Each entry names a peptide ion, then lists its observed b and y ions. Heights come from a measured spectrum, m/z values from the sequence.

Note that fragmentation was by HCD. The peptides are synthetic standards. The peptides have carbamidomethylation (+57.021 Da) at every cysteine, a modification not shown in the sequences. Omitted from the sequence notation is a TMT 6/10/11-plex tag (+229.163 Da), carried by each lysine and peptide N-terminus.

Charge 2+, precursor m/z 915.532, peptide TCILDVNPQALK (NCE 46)
#1 (331.2179 46.0) "b1"
#2 (376.2757 51.0) "y1"
#3 (489.3598 22.0) "y2"
#4 (491.2485 89.0) "b2"
#5 (560.3969 19.0) "y3"
#6 (604.3326 40.0) "b3"
#7 (688.4555 4.0) "y4"
#8 (717.4167 20.0) "b4"
#9 (785.5082 19.0) "y5"
#10 (832.4436 100.0) "b5"
#11 (899.5512 2.0) "y6"
#12 (931.5120 8.0) "b6"
#13 (1045.5549 8.0) "b7"

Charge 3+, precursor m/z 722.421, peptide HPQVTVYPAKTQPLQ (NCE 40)
#1 (147.0764 25.0) "y1"
#2 (260.1605 12.0) "y2"
#3 (296.6739 60.0) "b3²⁺"
#4 (346.2081 21.0) "b4²⁺"
#5 (357.2133 15.0) "y3"
#6 (367.2291 100.0) "b1"
#7 (396.7319 13.0) "b5²⁺"
#8 (446.2661 3.0) "b6²⁺"
#9 (464.2819 4.0) "b2"
#10 (592.3405 17.0) "b3"
#11 (691.4089 7.0) "b4"
#12 (790.4717 3.0) "b10²⁺"
#13 (792.4565 9.0) "b5"
#14 (891.5250 7.0) "b6"
#15 (943.5774 2.0) "y6"
#16 (1054.5883 2.0) "b7"
#17 (1111.6672 5.0) "y8"

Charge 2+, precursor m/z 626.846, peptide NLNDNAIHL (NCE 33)
#1 (269.1608 100.0) "y2"
#2 (344.2131 5.0) "b1"
#3 (382.2449 5.0) "y3"
#4 (453.2820 1.0) "y4"
#5 (457.2972 4.0) "b2"
#6 (561.2987 20.0) "b8²⁺"
#7 (567.3250 3.0) "y5"
#8 (571.3401 5.0) "b3"
#9 (686.3671 18.0) "b4"
#10 (800.4100 17.0) "b5"
#11 (871.4471 64.0) "b6"
#12 (984.5312 59.0) "b7"

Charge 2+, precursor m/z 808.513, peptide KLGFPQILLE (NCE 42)
#1 (148.0604 3.0) "y1"
#2 (261.1445 6.0) "y2"
#3 (501.3311 12.0) "b5²⁺"
#4 (565.3604 100.0) "b6²⁺"
#5 (587.4281 12.0) "b1"
#6 (621.9023 10.0) "b7²⁺"
#7 (700.5121 4.0) "b2"
#8 (757.5336 8.0) "b3"
#9 (904.6021 12.0) "b4"
#10 (1129.7134 6.0) "b6"

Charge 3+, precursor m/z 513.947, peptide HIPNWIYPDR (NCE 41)
#1 (175.1190 67.0) "y1"
#2 (194.1030 2.0) "y3²⁺"
#3 (240.6602 2.0) "b2²⁺"
#4 (289.1866 2.0) "b3²⁺"
#5 (290.1459 4.0) "y2"
#6 (346.2081 9.0) "b4²⁺"
#7 (367.2291 100.0) "b1"
#8 (387.1987 33.0) "y3"
#9 (439.2477 3.0) "b5²⁺"
#10 (480.3132 80.0) "b2"
#11 (550.2620 55.0) "y4"
#12 (577.3660 2.0) "b3"
#13 (663.3461 25.0) "y5"
#14 (691.4089 32.0) "b4"
#15 (849.4254 12.0) "y6"
#16 (877.4882 3.0) "b5"
#17 (963.4683 8.0) "y7"
#18 (1060.5210 1.0) "y8"